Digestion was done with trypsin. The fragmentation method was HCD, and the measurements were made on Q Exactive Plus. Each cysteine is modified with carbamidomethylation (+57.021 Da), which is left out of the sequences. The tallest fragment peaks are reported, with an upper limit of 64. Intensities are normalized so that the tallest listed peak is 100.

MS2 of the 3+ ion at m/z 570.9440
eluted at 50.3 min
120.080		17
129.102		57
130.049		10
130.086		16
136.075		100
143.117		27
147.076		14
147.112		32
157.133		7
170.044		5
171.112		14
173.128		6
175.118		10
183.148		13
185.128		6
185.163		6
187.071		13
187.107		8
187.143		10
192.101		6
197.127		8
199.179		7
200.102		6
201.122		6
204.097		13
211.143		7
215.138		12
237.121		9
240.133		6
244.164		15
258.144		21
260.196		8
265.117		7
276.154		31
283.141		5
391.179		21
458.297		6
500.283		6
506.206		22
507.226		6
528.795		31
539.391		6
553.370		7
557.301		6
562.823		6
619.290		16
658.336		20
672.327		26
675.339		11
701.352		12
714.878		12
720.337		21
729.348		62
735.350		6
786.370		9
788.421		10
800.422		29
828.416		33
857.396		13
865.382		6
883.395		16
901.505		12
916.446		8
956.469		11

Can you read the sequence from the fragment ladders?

The precursor, m/z 570.9440 with charge state 3+, has neutral mass 1709.810 Da.

Stepping through the y ions from the C-terminus, beginning from water plus a proton (19.018):
y1 147.112: +128.094 = K
y2 276.154: +129.042 = E
y3 391.179: +115.025 = maybe D
y4 506.206: +115.027 = maybe D
y5 619.290: +113.084 = L/I
y6 720.337: +101.047 = T
y7 883.395: +163.058 = Y
Mass difference, last y ion to MH+: 827.42 = a gap of unknown composition

b-ion series, N-terminus onward, starting at 1.007 (a proton):
b ion 500.283: +499.276 = a gap of unknown composition
b ion 557.301: +57.018 = G
b ion 672.327: +115.026 = D
b ion 729.348: +57.021 = G
b ion 828.416: +99.068 = V

From these steps alone: (499.276 Da)GDGVYTL(115.027 Da)(115.025 Da)EK. L is written for L/I.

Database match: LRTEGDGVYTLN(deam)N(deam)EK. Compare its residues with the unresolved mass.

The gap of 499.276 is LRTE, calculated 499.275.
The gap of 115.027 is N(deam), calculated 115.027.
The gap of 115.025 is N(deam), calculated 115.027.
Whole peptide: calculated 1709.811 Da, measured 1709.810.

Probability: 99%
Marked peaks:
ion	m/z
y1-H2O	129.10
y1-NH3	130.09
imm(Y)	136.08
y1	147.11
int EG	187.07
int TL-CO	187.14
int TL-H2O	197.13
int TL	215.14
int YT-CO	237.12
y2-H2O	258.14
int YT	265.12
y2	276.15
y3	391.18
b4	500.28
y4	506.21
b5	557.30
y5	619.29
b6	672.33
a7	701.35
y6	720.34
b7	729.35
a8	800.42
b8	828.42
y7-H2O	865.38
y7	883.40